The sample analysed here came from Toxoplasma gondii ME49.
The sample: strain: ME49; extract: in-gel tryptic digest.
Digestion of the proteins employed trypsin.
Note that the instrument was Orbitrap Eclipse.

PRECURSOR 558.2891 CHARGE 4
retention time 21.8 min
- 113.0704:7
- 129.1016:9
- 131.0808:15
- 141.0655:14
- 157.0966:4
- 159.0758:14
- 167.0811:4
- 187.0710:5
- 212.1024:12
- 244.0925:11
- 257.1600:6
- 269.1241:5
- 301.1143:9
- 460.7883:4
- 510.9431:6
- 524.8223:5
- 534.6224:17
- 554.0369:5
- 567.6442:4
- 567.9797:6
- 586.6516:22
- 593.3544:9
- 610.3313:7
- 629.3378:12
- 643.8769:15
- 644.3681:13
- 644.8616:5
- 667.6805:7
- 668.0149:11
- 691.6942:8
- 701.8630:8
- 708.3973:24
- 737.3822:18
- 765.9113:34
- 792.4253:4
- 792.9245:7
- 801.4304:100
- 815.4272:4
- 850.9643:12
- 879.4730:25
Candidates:
1. GTADGAGVADETHQGPRPPLRK [0.99]
Elemental formula: C93H152N32O32
Mass error: +1.0 ppm
Intensity explained: 85%
Explained peaks: y1-H2O at 129.1016; a2 at 131.0808; b2-H2O at 141.0655; internal GV at 157.0966; b2 at 159.0758; internal AD at 187.0710; b3-H2O at 212.1024; internal ADG at 244.0925; internal DGAG at 301.1143; y8 2+ at 460.7883; y13 3+ at 510.9431; y9 2+ at 524.8223; y14 3+ at 534.6224; parent-NH3 4+ at 554.0369; y15 3+ at 567.6442; y15 3+ M+1 at 567.9797; y16 3+ at 586.6516; y10 2+ at 593.3544; y17 3+ at 610.3313; y18 3+ at 629.3378; y11 2+ at 643.8769; y19 3+ at 667.6805; y19 3+ M+1 at 668.0149; y12 2+ at 708.3973; y13 2+ at 765.9113; y14-H2O 2+ at 792.4253; y14-H2O 2+ M+1 at 792.9245; y14 2+ at 801.4304; y15 2+ at 850.9643; y16 2+ at 879.4730